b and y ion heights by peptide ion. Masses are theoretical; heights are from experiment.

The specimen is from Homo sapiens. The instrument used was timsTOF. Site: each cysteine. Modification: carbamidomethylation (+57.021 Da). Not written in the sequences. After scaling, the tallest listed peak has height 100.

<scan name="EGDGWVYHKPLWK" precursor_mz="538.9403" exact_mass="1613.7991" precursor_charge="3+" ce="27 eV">
<MZ>272.168 333.192 336.216 404.745 486.277 535.811 543.329 628.851 641.814 657.361 671.424 714.875 734.854 743.385 808.483 971.546 1070.615</MZ>
<I>25 20 37 76 33 100 56 21 37 37 43 9 31 37 28 13 10</I>
<ion>"y4(2+)" "y2" "y5(2+)" "y6(2+)" "y7(2+)" "y8(2+)" "y4" "y9(2+)" "b11(2+)" "y10(2+)" "y5" "y11(2+)" "b12(2+)" "y12(2+)" "y6" "y7" "y8"</ion>
</scan>

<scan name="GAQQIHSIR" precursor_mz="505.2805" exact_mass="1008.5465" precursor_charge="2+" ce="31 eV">
<MZ>257.124 288.203 375.235 385.183 498.267 512.294 625.378 635.326 722.358 753.437 835.442 881.495</MZ>
<I>25 14 58 14 16 100 46 17 9 49 6 10</I>
<ion>"b3" "y2" "y3" "b4" "b5" "y4" "y5" "b6" "b7" "y6" "b8" "y7"</ion>
</scan>

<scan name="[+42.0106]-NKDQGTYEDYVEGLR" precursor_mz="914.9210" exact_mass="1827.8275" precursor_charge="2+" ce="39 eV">
<MZ>345.224 400.183 528.241 585.263 686.310 736.399 851.426 980.468 1093.443 1143.532</MZ>
<I>100 84 59 85 42 65 52 58 42 39</I>
<ion>"y3" "b3" "b4" "b5" "b6" "y6" "y7" "y8" "b9" "y9"</ion>
</scan>

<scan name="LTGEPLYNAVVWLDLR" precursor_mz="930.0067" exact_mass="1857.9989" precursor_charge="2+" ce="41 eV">
<MZ>288.203 401.203 403.230 498.256 516.314 611.340 702.393 774.403 801.462 888.446 900.530 959.483 971.567 1058.552 1085.610 1157.620 1248.674 1361.758 1458.810 1571.810 1644.874</MZ>
<I>21 23 29 19 19 19 6 11 100 10 15 33 6 21 17 9 11 5 13 12 9</I>
<ion>"y2" "b4" "y3" "b5" "y4" "b6" "y5" "b7" "y6" "b8" "y7" "b9" "y8" "b10" "y9" "b11" "y10" "y11" "y12" "b14" "y14"</ion>
</scan>

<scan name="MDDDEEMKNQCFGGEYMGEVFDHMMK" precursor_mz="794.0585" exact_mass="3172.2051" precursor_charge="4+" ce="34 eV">
<MZ>247.075 278.153 362.102 409.194 477.129 546.253 547.244 554.700 606.171 661.280 694.296 698.744 735.214 772.279 787.328 800.789 808.348 815.839 866.254 889.373 893.821 907.416 969.388 975.353 1033.417 1036.459 1090.439 1093.480 1224.521 1236.451 1396.481 1630.670</MZ>
<I>43 52 57 55 44 36 77 84 54 38 21 76 42 96 23 71 35 64 38 57 60 42 100 45 42 37 31 31 21 96 20 35</I>
<ion>"b2" "y2" "b3" "y3" "b4" "y4" "y9(2+)" "b9(2+)" "b5" "y5" "y11(2+)" "b11(2+)" "b6" "b12(2+)" "y13(2+)" "b13(2+)" "y6" "y14(2+)" "b7" "y15(2+)" "b15(2+)" "y7" "y16(2+)" "b16(2+)" "y17(2+)" "y8" "y18(2+)" "y9" "y10" "b10" "b11" "y14"</ion>
</scan>

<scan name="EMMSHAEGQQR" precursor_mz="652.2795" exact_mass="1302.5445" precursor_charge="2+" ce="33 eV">
<MZ>261.090 303.178 392.131 431.236 488.258 616.222 617.300 687.259 688.337 816.302 825.396 912.428 1001.382 1043.469</MZ>
<I>16 21 23 16 25 33 100 41 72 39 29 14 20 33</I>
<ion>"b2" "y2" "b3" "y3" "y4" "b5" "y5" "b6" "y6" "b7" "y7" "y8" "b9" "y9"</ion>
</scan>

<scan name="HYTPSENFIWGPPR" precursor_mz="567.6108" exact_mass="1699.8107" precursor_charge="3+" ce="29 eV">
<MZ>272.172 301.130 358.156 369.224 402.177 415.177 426.246 436.742 488.712 499.230 545.254 586.262 612.325 715.305 725.409 829.348 872.478 976.416 986.521 1089.500</MZ>
<I>26 28 66 28 20 38 63 33 23 19 16 10 100 23 45 32 19 27 20 21</I>
<ion>"y2" "b2" "b6(2+)" "y3" "b3" "b7(2+)" "y4" "y7(2+)" "b8(2+)" "b4" "b9(2+)" "b5" "y5" "b6" "y6" "b7" "y7" "b8" "y8" "b9"</ion>
</scan>

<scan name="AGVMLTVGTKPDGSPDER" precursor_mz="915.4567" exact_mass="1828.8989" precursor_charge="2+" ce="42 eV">
<MZ>304.162 603.273 660.295 872.374 958.539 1158.539</MZ>
<I>78 67 32 26 74 100</I>
<ion>"y2" "y5" "y6" "y8" "b10" "y11"</ion>
</scan>

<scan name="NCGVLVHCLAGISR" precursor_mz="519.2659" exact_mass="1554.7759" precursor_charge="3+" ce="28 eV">
<MZ>332.102 432.257 457.237 503.294 506.771 544.255 563.313 612.848 616.378 641.358 691.339 721.374 776.408 780.382 913.467 940.413 1012.536 1125.620</MZ>
<I>25 75 75 62 100 33 54 97 45 89 45 48 41 50 68 40 23 45</I>
<ion>"b3" "y4" "y8(2+)" "y5" "y9(2+)" "b5" "y10(2+)" "y11(2+)" "y6" "y12(2+)" "b13(2+)" "y13(2+)" "y7" "b7" "y8" "b8" "y9" "y10"</ion>
</scan>